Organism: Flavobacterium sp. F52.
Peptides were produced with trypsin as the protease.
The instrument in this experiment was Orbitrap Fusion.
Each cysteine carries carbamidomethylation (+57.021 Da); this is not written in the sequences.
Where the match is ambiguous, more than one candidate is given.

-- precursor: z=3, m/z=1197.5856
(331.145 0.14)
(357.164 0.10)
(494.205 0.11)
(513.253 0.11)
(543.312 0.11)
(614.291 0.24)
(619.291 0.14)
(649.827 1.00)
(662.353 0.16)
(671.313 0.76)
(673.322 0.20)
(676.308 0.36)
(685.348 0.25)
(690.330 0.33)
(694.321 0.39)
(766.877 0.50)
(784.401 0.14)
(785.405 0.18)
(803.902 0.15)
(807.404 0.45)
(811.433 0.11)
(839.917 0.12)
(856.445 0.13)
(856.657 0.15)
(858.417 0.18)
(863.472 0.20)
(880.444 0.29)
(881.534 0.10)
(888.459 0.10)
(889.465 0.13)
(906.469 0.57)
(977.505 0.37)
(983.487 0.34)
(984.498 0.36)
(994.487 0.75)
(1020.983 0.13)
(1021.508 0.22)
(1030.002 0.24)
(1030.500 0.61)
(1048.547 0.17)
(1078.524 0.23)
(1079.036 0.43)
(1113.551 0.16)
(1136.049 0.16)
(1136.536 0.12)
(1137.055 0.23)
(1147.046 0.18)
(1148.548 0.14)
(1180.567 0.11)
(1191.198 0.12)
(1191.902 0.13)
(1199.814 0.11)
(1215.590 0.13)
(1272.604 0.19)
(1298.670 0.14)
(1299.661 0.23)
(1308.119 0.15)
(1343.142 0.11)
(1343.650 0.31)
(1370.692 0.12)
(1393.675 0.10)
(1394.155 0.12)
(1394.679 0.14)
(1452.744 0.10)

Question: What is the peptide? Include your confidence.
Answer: GAMAYTVIVAANASDPAPMQVYAPFAGAAIGEYFR
Reliability: 99%
Not ruled out: -

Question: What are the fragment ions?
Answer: 614.291 [y4]; 671.313 [y5]; 784.401 [y6]; 983.487 [y9]; 1298.670 [y12]; 649.827 [y12(2+)]; 685.348 [y13(2+)]; 766.877 [y14(2+)]; 880.444 [y16(2+)]; 994.487 [y18(2+)]; 1030.002 [y19(2+)]; 1078.524 [y20(2+)]; 1136.049 [y21(2+)]; 1343.142 [y26(2+)]; 331.145 [b4]; 494.205 [b5]; 694.321 [b7]; 807.404 [b8]; 906.469 [b9]; 977.505 [b10]; 1048.547 [b11]; 1021.508 [y19-NH3(2+)]; 676.308 [b7-H2O]; 888.459 [b9-H2O]; 1191.902 [precursor-NH3(3+)]; 619.291 [int(PMQVY)]; 690.330 [int(PMQVYA)]; 984.498 [y9 M+1]; 1343.650 [y26(2+) M+1]